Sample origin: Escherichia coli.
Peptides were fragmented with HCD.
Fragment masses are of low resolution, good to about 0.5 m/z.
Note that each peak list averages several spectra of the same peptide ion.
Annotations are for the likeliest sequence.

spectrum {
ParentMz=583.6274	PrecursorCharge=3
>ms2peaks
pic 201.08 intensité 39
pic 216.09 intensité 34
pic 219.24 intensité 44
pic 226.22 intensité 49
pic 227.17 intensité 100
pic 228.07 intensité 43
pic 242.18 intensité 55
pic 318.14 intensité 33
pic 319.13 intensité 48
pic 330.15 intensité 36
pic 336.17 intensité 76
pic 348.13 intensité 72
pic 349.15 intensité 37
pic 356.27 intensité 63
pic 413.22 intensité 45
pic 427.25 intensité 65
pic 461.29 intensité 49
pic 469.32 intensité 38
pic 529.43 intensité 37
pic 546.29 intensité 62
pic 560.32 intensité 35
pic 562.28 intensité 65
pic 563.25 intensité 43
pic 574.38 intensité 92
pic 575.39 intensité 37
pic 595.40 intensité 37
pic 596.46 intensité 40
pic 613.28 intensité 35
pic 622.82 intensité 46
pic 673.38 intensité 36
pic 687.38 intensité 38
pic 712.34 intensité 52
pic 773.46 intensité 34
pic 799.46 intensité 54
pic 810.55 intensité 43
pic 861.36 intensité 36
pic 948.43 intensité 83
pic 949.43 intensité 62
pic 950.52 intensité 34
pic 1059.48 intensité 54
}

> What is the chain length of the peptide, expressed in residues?
Its length is 15 residues.

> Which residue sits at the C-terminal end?
Methionine (M)

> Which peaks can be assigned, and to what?
336.17 = y2; 562.28 = y4; 861.36 = y7; 948.43 = y8; 227.17 = b2; 356.27 = b3; 427.25 = b4; 574.38 = b5; 673.38 = b6; 1059.48 = b10; 318.14 = y2-H2O; 575.39 = b5 iso1; 949.43 = y8 iso1

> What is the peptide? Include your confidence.
LLEAFVQSGNKPEWM (prob. 99%)

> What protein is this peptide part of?
DNA-directed RNA polymerase subunit beta' (rpoC, P0A8T7), residues 223 to 237.

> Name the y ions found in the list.
y2, y4, y7 and y8.

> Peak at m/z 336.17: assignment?
At m/z 336.17 the ion is y2, which denotes the last 2 residues (WM), charge 1+.